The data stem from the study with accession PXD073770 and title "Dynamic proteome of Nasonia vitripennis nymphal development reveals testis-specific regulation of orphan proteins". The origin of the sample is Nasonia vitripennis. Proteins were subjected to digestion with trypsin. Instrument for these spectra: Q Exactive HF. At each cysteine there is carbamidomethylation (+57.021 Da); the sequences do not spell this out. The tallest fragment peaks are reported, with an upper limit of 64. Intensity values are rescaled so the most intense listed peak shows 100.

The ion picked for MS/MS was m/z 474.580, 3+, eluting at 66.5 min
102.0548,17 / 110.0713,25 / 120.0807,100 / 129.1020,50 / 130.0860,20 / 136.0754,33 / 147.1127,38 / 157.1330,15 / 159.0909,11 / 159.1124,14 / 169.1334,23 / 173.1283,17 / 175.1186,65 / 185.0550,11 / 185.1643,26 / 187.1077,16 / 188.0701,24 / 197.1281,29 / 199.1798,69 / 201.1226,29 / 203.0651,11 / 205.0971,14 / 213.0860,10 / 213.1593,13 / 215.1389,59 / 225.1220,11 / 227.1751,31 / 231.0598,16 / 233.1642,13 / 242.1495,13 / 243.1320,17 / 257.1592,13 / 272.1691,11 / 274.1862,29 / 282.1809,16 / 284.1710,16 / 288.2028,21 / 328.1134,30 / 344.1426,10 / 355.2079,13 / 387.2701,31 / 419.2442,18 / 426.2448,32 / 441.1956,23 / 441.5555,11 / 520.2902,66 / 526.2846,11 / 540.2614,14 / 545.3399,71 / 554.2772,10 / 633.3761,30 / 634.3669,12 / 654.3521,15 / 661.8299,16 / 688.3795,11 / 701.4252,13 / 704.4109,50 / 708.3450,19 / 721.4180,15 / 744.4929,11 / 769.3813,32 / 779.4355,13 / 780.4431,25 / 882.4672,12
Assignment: VPDDLLDDLAAHK (prob. 0.99)
Mods: none
Formula: C62H100N16O22
Calculated monoisotopic mass: 1420.7198 Da
Share of listed intensity explained: 22%
Backbone bonds with an ion: 9 of 12
Species: Nasonia vitripennis
Precursor neutral mass: 1420.718 Da
Order not fixed by the main ion series: D3-L5, D8-L9
Fragment assignments: 110.0713 [imm H], 129.1020 [y1-H2O], 130.0860 [y1-NH3], 147.1127 [y1], 169.1334 [a2], 197.1281 [b2], 284.1710 [y2], 355.2079 [y3], 426.2448 [y4], 441.5555 [y12 3+], 540.2614 [b5], 654.3521 [y6], 661.8299 [y12 2+], 769.3813 [y7], 882.4672 [y8]